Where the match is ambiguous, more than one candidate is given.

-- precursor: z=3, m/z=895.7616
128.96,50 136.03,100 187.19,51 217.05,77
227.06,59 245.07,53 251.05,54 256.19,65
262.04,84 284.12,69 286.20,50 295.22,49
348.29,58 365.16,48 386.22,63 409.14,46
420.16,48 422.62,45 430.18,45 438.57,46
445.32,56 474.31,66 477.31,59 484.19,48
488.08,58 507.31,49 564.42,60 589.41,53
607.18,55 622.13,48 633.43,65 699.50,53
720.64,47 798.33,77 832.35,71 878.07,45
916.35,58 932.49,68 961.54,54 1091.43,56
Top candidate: no peptide assigned
Observed mass: 2684.263 Da

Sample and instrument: The sample comes from Mus musculus. Acquisition was done on Orbitrap Fusion Lumos. Low-resolution MS/MS; allow 0.5 m/z on fragment masses.